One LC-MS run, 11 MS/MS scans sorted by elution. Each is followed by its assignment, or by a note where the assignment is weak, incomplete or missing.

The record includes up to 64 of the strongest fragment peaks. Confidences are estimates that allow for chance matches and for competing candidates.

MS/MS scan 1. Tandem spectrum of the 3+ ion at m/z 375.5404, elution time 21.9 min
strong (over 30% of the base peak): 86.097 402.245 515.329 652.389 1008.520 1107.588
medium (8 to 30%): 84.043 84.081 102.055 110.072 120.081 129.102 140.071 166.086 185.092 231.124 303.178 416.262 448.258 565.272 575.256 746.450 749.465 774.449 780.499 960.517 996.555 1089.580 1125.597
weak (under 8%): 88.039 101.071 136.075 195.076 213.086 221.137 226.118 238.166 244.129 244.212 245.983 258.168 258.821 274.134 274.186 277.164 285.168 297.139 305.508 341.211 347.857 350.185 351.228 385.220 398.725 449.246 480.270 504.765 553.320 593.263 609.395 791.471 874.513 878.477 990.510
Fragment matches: no ion series assigned
Putative peptide: none found
Precursor neutral mass: 1123.599 Da
Several fragments fit a peptide of similar m/z: ETDKHLQRV (3+), giving y2+ 274.186, y3+ 402.245, y4+ 515.329, y5+ 652.389, y8+ 996.555, b8+ 1008.520

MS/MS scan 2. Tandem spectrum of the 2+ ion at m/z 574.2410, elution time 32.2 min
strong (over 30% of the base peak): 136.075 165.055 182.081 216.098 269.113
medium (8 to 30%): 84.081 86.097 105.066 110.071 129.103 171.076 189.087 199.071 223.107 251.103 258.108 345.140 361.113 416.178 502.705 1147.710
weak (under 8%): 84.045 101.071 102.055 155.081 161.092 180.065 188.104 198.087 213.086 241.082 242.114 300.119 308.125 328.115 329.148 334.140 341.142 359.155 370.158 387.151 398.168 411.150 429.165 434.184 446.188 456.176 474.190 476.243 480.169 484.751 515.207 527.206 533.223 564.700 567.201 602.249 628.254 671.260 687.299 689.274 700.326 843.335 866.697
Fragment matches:
182.081: y1+ +Y
269.113: y2+ +S
370.158: y3+ +T
216.098: b2+ +SQ
345.140: b3+ +E
446.188: b4+ +T
533.223: b5+ +S
251.103: y2-H2O+
198.087: b2-H2O+
199.071: b2-NH3+
328.115: b3-NH3+
429.165: b4-NH3+
515.207: b5-H2O+
689.274: b7-H2O+
188.104: a2+
161.092: internal TS-CO
171.076: internal TS-H2O
189.087: internal TS
258.108: internal QE
359.155: internal QET
84.045: imm E-H2O
101.071: imm Q
102.055: imm E
136.075: imm Y
Putative peptide: SQETSSSATSY (prob. 99%)
Theoretical neutral mass: 1146.4677 Da
Source protein: Exocyst complex component 7 (EXOC7, Q9UPT5)
Precursor neutral mass: 1146.467 Da

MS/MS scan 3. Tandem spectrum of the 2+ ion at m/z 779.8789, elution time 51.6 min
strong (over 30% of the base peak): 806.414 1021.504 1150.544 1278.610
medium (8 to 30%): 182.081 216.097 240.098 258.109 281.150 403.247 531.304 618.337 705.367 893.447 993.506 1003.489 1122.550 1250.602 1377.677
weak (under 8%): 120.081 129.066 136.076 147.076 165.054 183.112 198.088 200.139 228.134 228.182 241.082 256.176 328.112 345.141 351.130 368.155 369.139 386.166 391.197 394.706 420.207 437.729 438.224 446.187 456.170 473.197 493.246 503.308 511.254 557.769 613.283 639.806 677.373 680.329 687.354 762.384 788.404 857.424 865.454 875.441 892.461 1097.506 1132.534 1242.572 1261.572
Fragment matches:
182.081: y1+ +Y
281.150: y2+ +V
256.176: b2+ +RV
403.247: b3+ +F
531.304: b4+ +Q
618.337: b5+ +S
705.367: b6+ +S
806.414: b7+ +T
893.447: b8+ +S
1021.504: b9+ +Q
511.254: b9++
1150.544: b10+ +E
1278.610: b11+ +Q
639.806: b11++
1377.677: b12+ +V
391.197: y3-H2O+
687.354: b6-H2O+
788.404: b7-H2O+
394.706: b7-H2O++
875.441: b8-H2O+
438.224: b8-H2O++
1003.489: b9-H2O+
1132.534: b10-H2O+
1261.572: b11-NH3+
680.329: b12-H2O++
228.182: a2+
503.308: a4+
677.373: a6+
865.454: a8+
993.506: a9+
1122.550: a10+
198.088: internal QS-H2O
200.139: internal QV-CO
216.097: internal QS
228.134: internal QV
240.098: internal QE-H2O
258.109: internal QE
345.141: internal SQE
368.155: internal QEQ-H2O
386.166: internal QEQ
446.187: internal TSQE
473.197: internal SQEQ
120.081: imm F
136.076: imm Y
Putative peptide: RVFQSSTSQEQVY (prob. 99%)
Theoretical neutral mass: 1557.7423 Da
Source protein: Kinesin-1 heavy chain (KIF5B, P33176)
Precursor neutral mass: 1557.743 Da

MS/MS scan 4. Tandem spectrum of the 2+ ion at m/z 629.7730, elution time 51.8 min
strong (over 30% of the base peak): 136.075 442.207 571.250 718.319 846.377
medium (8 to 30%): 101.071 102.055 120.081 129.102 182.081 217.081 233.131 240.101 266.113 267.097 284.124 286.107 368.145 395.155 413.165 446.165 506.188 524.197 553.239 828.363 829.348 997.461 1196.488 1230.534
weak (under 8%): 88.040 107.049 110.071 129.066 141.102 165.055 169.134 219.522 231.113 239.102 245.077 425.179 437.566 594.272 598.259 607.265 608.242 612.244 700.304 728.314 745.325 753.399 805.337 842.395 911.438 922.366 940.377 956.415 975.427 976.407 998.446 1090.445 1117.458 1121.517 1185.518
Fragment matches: no ion series assigned
Putative peptide: no peptide assigned
Precursor neutral mass: 1257.531 Da

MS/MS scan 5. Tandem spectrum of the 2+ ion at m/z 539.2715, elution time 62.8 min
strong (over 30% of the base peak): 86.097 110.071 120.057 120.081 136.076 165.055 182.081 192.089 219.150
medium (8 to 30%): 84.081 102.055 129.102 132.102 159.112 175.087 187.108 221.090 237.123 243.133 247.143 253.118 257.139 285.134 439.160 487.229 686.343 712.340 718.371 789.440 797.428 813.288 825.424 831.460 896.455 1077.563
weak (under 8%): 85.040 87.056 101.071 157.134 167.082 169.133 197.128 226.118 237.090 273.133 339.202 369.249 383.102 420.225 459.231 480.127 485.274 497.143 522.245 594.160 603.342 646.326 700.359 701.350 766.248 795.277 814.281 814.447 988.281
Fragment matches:
182.081: y1+ +Y
253.118: y2+ +A
187.108: b2+ +SV
487.229: b4+ +YH
712.340: b6+ +PQ
825.424: b7+ +L
896.455: b8+ +A
159.112: a2+
459.231: a4+
797.428: a7+
339.202: internal PQL
86.097: imm L/I
101.071: imm Q
110.071: imm H
136.076: imm Y
Putative peptide: SVYHPQLAY (prob. 90%)
Theoretical neutral mass: 1076.5291 Da
Precursor neutral mass: 1076.528 Da

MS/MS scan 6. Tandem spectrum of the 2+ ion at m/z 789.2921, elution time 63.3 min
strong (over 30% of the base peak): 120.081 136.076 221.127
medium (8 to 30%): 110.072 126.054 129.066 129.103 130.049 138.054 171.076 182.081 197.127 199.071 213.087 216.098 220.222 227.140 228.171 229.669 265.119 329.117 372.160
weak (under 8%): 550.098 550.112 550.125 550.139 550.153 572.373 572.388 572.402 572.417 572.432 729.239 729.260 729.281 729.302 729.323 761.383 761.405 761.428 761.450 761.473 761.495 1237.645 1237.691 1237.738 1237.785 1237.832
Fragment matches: no ion series assigned
Putative peptide: no confident match
Precursor neutral mass: 1576.570 Da

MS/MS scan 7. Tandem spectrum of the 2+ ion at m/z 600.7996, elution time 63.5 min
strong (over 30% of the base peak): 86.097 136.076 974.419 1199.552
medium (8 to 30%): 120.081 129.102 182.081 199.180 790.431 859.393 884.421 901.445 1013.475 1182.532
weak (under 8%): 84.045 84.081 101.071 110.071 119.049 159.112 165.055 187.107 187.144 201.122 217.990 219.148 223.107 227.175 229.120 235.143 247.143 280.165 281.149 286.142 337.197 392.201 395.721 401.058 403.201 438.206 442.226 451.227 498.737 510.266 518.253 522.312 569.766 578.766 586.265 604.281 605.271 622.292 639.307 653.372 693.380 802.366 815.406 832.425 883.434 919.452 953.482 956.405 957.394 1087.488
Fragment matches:
182.081: y1+ +Y
510.266: y4+ +TAR
639.307: y5+ +E
802.366: y6+ +Y
859.393: y7+ +G
974.419: y8+ +D
227.175: b2+ +LL
956.405: y8-H2O+
957.394: y8-NH3+
199.180: a2+
201.122: internal LD-CO
229.120: internal LD
84.045: imm E-H2O
86.097: imm L/I
136.076: imm Y
Putative peptide: LLDGYETARY (prob. 99%)
Theoretical neutral mass: 1199.5823 Da
Source protein: Protein C1orf43 (C1orf43, Q9BWL3)
Precursor neutral mass: 1199.585 Da

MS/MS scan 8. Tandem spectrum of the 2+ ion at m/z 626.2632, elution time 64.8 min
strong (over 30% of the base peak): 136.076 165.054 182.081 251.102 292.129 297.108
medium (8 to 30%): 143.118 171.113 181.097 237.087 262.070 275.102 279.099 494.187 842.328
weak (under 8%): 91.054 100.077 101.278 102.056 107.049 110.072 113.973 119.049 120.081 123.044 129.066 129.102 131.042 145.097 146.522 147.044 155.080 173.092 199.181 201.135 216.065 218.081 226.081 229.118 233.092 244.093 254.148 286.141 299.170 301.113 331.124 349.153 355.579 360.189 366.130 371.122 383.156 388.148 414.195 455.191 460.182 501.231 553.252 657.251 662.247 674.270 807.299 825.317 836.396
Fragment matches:
182.081: y1+ +Y
297.108: y2+ +D
292.129: b2+ +YQ
455.191: b3+ +Y
657.251: b5+ +SD
842.328: b7+ +QG
279.099: y2-H2O+
275.102: b2-NH3+
143.118: internal GI-CO
171.113: internal GI
229.118: internal ID
233.092: internal YS-H2O
244.093: internal DQ
251.102: internal YS
286.141: internal GID
299.170: internal QGI
301.113: internal DQG
331.124: internal SDQ
366.130: internal YSD
388.148: internal SDQG
414.195: internal DQGI
494.187: internal QYSD
136.076: imm Y
Putative peptide: YQYSDQGIDY (prob. 95%)
Theoretical neutral mass: 1250.5091 Da
Source protein: Calponin-3 (CNN3, Q15417)
Precursor neutral mass: 1250.512 Da

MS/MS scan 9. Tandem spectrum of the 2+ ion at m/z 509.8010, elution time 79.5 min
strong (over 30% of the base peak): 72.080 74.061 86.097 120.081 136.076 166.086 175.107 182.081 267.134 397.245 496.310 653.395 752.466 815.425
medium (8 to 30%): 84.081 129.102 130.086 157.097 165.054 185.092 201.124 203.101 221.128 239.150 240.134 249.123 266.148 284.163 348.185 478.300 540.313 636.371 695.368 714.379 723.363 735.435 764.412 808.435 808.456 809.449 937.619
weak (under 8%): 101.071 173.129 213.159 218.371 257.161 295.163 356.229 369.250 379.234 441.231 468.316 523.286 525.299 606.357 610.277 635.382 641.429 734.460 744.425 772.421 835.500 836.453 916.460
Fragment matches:
166.086: y1+ +F
267.134: y2+ +T
257.161: b2+ +KQ
221.128: b4++ +PS
540.313: b5+ +V
653.395: b6+ +L
752.466: b7+ +V
249.123: y2-H2O+
744.425: y7-H2O+
239.150: b2-H2O+
240.134: b2-NH3+
523.286: b5-NH3+
635.382: b6-H2O+
636.371: b6-NH3+
734.460: b7-H2O+
735.435: b7-NH3+
835.500: b8-H2O+
157.097: internal PS-CO
173.129: internal VT-CO
185.092: internal PS
201.124: internal VT
213.159: internal VL
266.148: internal PSV-H2O
284.163: internal PSV
397.245: internal PSVL
496.310: internal PSVLV
72.080: imm V
74.061: imm T
84.081: imm K-NH3
86.097: imm L/I
101.071: imm Q
120.081: imm F
Putative peptide: KQPSVLVTF (prob. 95%)
Theoretical neutral mass: 1017.5859 Da
Source protein: Ankyrin repeat domain-containing protein 17 (ANKRD17, O75179)
Precursor neutral mass: 1017.587 Da

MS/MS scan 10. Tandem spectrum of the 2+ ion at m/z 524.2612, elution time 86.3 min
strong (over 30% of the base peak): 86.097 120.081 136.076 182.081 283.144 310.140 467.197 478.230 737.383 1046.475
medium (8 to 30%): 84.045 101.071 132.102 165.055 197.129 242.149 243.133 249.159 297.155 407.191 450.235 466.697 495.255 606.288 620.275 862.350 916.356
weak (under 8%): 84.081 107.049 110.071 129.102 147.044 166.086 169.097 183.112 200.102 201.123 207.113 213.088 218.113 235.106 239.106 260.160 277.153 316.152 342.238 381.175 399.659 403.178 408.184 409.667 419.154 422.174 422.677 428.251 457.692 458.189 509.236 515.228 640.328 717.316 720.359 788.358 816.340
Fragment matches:
132.102: y1+ +L
260.160: y2+ +Q
428.251: y4+ +PA
640.328: y6+ +PD
737.383: y7+ +P
620.275: b5+
717.316: b6+ +P
788.358: b7+ +A
242.149: y2-H2O+
243.133: y2-NH3+
720.359: y7-NH3+
283.144: a2+
169.097: internal PA
200.102: internal AQ
213.088: internal PD
297.155: internal PAQ
310.140: internal PPD
381.175: internal PDPA
407.191: internal PPDP
478.230: internal PPDPA
509.236: internal PDPAQ
606.288: internal PPDPAQ
84.045: imm Q-NH3
86.097: imm L/I
101.071: imm Q
120.081: imm F
136.076: imm Y
Putative peptide: FYPPDPAQL (prob. 95%)
Theoretical neutral mass: 1046.5073 Da
Precursor neutral mass: 1046.508 Da

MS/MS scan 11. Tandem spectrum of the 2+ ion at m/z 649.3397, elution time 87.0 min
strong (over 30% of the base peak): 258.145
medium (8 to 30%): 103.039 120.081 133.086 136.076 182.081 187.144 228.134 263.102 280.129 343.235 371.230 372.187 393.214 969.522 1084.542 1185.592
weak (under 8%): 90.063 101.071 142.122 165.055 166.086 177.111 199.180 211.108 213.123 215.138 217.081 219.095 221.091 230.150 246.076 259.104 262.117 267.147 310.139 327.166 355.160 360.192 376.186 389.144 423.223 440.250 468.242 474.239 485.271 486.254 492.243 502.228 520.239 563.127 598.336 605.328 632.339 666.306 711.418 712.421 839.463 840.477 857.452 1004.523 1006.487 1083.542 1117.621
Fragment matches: no ion series assigned
Putative peptide: no confident match
Precursor neutral mass: 1296.665 Da

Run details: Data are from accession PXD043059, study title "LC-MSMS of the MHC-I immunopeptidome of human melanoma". Sample origin: Homo sapiens. The study maps the MHC class I immunopeptidome of human melanoma to identify tumor antigens for immunotherapy. HLA class I-bound peptides were immunopurified and sequenced by LC-MS/MS, and the peptides were identified against sample-specific databases built from RNA-sequencing. The deposited runs come from several melanoma samples (cell lines or tumor tissues), each injected once or twice, with no treatment groups. Recorded for this sample: extract: MHC class I immunoprecipitated peptides. Digestion enzyme: none used. Measured on orbitrap.